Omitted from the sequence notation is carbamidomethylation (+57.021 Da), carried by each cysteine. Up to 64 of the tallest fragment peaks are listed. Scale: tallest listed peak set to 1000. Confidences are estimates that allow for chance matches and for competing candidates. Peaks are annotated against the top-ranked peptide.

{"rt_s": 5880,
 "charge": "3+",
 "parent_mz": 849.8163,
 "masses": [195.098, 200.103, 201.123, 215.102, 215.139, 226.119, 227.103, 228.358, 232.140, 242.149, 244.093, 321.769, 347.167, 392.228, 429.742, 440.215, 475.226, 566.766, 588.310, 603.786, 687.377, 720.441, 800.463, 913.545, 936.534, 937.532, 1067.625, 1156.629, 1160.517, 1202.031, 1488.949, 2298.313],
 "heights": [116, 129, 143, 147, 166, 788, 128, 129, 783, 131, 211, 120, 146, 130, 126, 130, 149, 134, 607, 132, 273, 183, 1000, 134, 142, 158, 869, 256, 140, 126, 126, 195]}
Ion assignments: 232.140 y2 +GR, 347.167 y3 +D, 475.226 y4 +Q, 588.310 y5 +L, 687.377 y6 +V, 800.463 y7 +I, 913.545 y8 +I, 1156.629 y10 +DQ, 720.441 b7, 1067.625 b10 +SFL, 936.534 b9-H2O, 201.123 int(VT), 215.102 int(VD), 226.119 int(PQ), 242.149 int(QI), 244.093 int(DQ), 440.215 int(PQVD), 937.532 b9-H2O isotope
Leading candidate: VLVTHGISFLPQVDQIIVLQDGR 90%
PTMs: none
Formula: C116H191N31O33
Calculated mass: 2546.4221 Da
Precursor error: +2.0 ppm
Matched intensity: 77%
Bonds covered: 10 of 22
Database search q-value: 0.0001
Observed mass: 2546.427 Da
Order not shown by the fragments: V1-I7, S8-L10, P11-V13, D14-Q15, G22-R23

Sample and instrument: Digestion enzyme: trypsin. Note that the instrument was Q Exactive.